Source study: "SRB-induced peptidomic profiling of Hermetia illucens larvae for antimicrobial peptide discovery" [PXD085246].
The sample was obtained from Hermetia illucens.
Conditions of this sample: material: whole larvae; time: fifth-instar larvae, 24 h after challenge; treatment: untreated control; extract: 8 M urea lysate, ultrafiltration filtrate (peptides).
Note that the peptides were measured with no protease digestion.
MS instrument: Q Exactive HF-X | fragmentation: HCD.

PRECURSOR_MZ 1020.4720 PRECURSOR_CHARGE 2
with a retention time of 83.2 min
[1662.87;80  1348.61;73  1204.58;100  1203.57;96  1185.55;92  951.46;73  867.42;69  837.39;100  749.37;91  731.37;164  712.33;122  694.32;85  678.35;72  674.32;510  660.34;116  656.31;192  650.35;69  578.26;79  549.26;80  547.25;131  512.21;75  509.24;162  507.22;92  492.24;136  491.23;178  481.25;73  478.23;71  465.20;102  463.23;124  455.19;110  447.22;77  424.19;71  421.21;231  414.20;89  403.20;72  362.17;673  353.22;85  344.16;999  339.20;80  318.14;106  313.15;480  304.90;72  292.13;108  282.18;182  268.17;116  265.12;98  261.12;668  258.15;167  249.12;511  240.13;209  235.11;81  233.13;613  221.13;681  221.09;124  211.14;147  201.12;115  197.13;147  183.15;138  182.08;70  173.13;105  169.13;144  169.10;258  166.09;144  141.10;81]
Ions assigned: [(166.09, "y1+"), (313.15, "y2+"), (414.20, "y3+"), (674.32, "y5+"), (201.12, "b2+"), (258.15, "b3+"), (421.21, "b4+"), (678.35, "b7+"), (1203.57, "b12+"), (656.31, "y5-H2O+"), (240.13, "b3-H2O+"), (403.20, "b4-H2O+"), (547.25, "b6-H2O+"), (660.34, "b7-H2O+"), (731.37, "b8-H2O+"), (951.46, "b10-H2O+"), (1185.55, "b12-H2O+"), (1348.61, "b13-H2O+"), (173.13, "a2+"), (650.35, "a7+"), (292.13, "internal AYG"), (344.16, "internal PYT-H2O"), (362.17, "internal PYT"), (424.19, "internal YPY"), (455.19, "internal AYGY"), (509.24, "internal PYTF"), (1204.58, "b12+ M+1")]
Interpretation: SLGYSGLAYGYAYPYTFF [99%]
Modified residues: none | Formula: C102H130N18O27 | Theoretical neutral mass: 2038.9353 Da | Taxon: Hermetia illucens | Observed mass: 2038.929 Da